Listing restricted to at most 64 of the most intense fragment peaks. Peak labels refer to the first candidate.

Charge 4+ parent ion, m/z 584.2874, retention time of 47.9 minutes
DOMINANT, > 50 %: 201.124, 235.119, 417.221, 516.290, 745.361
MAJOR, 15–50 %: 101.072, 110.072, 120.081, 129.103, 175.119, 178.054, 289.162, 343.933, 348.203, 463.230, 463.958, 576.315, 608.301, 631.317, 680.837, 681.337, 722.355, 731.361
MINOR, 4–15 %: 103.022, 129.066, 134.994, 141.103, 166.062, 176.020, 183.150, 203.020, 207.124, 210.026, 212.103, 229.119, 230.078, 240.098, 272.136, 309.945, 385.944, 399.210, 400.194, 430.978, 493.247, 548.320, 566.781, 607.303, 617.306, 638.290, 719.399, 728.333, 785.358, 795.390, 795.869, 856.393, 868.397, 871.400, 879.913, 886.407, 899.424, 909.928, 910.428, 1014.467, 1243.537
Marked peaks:
* 175.119 = y1 +R
* 289.162 = y2 +N
* 417.221 = y3 +Q
* 516.290 = y4 +V
* 631.317 = y5 +D
* 745.361 = y6 +N
* 879.913 = y15^2
* 229.119 = b2 +DI
* 463.230 = b4 +PH
* 576.315 = b5 +L
* 607.303 = b11^2
* 680.837 = b12^2 +F
* 731.361 = b13^2 +T
* 795.390 = b14^2 +Q
* 909.928 = b16^2 +ND
* 272.136 = y2-NH3
* 399.210 = y3-H2O
* 400.194 = y3-NH3
* 728.333 = y6-NH3
* 856.393 = y7-NH3
* 871.400 = y15-NH3^2
* 722.355 = b13-H2O^2
* 201.124 = a2
* 548.320 = a5
* 207.124 = int(PH-CO)
* 230.078 = int(ND)
* 235.119 = int(PH)
* 348.203 = int(IPH)
* 617.306 = int(PHLPGD)
* 638.290 = int(PGDRPD)
* 101.072 = imm Q
* 110.072 = imm H
* 120.081 = imm F
* 681.337 = b12^2 M+1
* 910.428 = b16^2 M+1
What it could be:
  DIPHLPGDRPDFTQNDVQNR | 99%
Elemental formula: C99H152N32O34

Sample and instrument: This one is from Homo sapiens. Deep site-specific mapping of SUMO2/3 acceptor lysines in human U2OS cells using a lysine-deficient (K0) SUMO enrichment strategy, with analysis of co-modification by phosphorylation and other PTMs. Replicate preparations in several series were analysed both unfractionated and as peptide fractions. The protease here was trypsin. Frag. method: HCD.